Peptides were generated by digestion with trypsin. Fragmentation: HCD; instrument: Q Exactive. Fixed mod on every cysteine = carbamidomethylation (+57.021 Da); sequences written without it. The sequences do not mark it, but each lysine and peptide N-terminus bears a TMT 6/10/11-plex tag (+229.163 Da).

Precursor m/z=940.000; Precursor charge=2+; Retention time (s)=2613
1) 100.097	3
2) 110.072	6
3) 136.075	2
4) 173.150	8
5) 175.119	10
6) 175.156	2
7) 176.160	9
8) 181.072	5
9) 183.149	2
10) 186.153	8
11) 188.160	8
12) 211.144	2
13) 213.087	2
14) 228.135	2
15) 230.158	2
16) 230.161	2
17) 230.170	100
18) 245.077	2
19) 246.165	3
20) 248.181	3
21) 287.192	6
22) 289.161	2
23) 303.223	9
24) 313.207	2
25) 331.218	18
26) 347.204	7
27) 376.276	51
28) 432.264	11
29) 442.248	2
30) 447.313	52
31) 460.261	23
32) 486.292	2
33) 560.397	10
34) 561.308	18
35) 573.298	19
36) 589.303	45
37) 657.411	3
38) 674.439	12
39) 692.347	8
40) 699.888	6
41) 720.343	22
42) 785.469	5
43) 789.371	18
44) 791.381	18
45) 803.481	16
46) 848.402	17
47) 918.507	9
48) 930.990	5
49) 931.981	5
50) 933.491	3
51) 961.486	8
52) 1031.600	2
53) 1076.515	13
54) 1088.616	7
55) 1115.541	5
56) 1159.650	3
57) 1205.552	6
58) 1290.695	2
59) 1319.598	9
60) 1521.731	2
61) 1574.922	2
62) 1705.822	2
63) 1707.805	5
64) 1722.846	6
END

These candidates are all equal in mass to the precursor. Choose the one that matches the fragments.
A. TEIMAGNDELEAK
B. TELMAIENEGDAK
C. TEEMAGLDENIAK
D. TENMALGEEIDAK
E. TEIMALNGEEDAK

It's C: TEEMAGLDENIAK.

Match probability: 0.99
Fragment annotation:
228.135 → internal NI
230.170 → whole tag
245.077 → internal DE
303.223 → a1
331.218 → b1
376.276 → y1
432.264 → a2
442.248 → b2-18
447.313 → y2
460.261 → b2
560.397 → y3
561.308 → a3
589.303 → b3
657.411 → y4-17
674.439 → y4
692.347 → a4
720.343 → b4
785.469 → y5-18
791.381 → b5
803.481 → y5
848.402 → b6
918.507 → y6
930.990 → p-18^2
933.491 → a7
961.486 → b7
1031.600 → y7
1076.515 → b8
1088.616 → y8
1159.650 → y9
1205.552 → b9
1290.695 → y10
1319.598 → b10